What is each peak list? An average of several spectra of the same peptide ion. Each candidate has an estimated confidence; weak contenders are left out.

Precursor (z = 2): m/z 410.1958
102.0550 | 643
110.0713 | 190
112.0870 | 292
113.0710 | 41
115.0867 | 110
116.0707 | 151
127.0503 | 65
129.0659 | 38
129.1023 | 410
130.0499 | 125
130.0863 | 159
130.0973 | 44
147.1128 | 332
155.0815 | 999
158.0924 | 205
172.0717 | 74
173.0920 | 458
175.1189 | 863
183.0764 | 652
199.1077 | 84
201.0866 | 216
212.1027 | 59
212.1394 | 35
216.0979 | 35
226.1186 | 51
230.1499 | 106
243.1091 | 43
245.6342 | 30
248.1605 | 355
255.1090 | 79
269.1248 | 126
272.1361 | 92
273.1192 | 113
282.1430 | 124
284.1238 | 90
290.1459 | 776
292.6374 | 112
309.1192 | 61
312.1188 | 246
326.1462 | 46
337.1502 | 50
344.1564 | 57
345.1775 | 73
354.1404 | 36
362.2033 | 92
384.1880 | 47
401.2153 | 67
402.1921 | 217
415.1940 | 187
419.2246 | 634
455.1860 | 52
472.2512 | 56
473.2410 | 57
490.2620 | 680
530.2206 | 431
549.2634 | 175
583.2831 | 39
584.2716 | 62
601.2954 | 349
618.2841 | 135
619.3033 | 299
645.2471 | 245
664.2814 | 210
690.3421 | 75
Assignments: 490.26 y5, 183.08 b2-H2O, 102.06 a1, 419.22 y4, 173.09 a2, 129.10 y1-H2O, 248.16 y2, 601.30 y6-H2O, 147.11 y1, 619.30 y6, 312.12 b3-H2O, 201.09 b2, 130.09 y1-NH3, 273.12 int(GNT), 230.15 y2-H2O, 362.20 y3, 255.11 int(GNT-H2O), 690.34 y7, 172.07 int(GN), 345.18 y3-NH3, 401.22 y4-H2O, 344.16 int(AGNT), 472.25 y5-H2O, 243.11 int(AGN), 129.07 int(AG), 216.10 int(NT), 245.63 y5 2+
Potential peptides:
1) EAEAGNTK: 0.99
Cleavages seen: 7 of 7 | Protein: Adenylate kinase (adk, P69441)

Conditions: The specimen is from Escherichia coli. Fragment ions were generated by HCD.